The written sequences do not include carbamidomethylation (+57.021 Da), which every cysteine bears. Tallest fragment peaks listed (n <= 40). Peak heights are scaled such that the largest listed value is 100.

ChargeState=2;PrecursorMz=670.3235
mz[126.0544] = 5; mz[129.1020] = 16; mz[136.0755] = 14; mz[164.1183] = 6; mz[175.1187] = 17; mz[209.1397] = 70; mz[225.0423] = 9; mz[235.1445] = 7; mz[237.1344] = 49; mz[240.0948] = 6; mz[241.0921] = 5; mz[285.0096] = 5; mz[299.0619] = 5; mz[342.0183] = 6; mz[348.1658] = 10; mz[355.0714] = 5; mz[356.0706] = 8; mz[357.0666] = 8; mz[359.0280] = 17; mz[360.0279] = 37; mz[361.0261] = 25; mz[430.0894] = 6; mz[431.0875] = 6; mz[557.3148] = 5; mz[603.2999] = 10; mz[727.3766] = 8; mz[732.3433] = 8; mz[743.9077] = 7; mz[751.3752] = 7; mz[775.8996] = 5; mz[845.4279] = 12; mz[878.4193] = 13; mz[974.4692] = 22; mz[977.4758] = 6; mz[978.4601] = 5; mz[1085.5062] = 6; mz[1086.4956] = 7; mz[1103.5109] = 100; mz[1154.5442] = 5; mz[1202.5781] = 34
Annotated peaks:
mz,ion
175.1187,y1
603.2999,y4
732.3433,y5
845.4279,y6
974.4692,y7
1103.5109,y8
1202.5781,y9
237.1344,b2
1085.5062,y8-H2O
348.1658,b3-H2O
209.1397,a2
ID: HVEELENQWR (0.99)
Modified residues: none; Share of listed intensity explained: 56%; Cleavages seen: 7 of 9; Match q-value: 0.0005

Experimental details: The protease here was trypsin. The instrument used was Orbitrap Fusion.